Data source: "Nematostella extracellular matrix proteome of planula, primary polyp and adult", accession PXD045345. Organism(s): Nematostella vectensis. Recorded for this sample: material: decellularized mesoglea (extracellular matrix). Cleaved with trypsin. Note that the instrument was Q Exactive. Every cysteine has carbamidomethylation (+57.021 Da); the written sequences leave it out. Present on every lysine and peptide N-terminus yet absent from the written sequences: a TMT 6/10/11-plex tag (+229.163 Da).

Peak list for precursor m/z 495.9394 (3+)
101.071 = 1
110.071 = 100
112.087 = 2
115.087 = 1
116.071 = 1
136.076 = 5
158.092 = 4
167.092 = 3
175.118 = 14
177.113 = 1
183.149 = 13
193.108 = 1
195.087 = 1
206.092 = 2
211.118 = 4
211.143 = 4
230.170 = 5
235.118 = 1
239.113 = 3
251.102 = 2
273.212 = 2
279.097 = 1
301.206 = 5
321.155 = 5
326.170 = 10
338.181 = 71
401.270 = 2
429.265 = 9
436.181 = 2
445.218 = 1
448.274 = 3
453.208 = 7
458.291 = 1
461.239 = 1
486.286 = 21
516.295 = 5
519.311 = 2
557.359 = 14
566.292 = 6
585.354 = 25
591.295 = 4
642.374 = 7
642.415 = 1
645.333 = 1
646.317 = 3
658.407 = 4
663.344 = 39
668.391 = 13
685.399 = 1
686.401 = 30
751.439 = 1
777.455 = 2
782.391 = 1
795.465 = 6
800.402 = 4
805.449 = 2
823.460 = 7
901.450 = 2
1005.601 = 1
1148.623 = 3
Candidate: AQGVTHPIDYR
Posterior probability: 0.99
Lower-ranked matches: none in contention
Modifications: only the fixed ones | Formula: C63[13C]4H105N18[15N]O19 | Calculated mass: 1484.7939 Da | Mass error: +1.7 ppm | Share of listed intensity explained: 91% | Bond coverage: 10 of 10 | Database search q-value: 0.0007 | Organism: Nematostella vectensis | Neutral mass: 1484.796 Da | Order taken from the database: none
Identified fragments: immonium Q 101.071 | immonium H 110.071 | immonium R-NH3 112.087 | immonium Y 136.076 | y1-NH3 158.092 | y1 175.118 | int. PI-CO 183.149 | int. TH-CO 211.118 | int. PI 211.143 | whole tag 230.170 | int. HP 235.118 | int. TH 239.113 | int. DY-CO 251.102 | a1 273.212 | int. DY 279.097 | b1 301.206 | y2-NH3 321.155 | int. PID 326.170 | y2 338.181 | a2 401.270 | b2 429.265 | y3-NH3 436.181 | y3 453.208 | a3 458.291 | b3 486.286 | a4 557.359 | y4 566.292 | b4 585.354 | y5-H2O 645.333 | y5-NH3 646.317 | a5 658.407 | y5 663.344 | b5-H2O 668.391 | b5 686.401 | y6-H2O 782.391 | a6 795.465 | y6 800.402 | b6-H2O 805.449 | b6 823.460 | y7 901.450 | b9 1148.623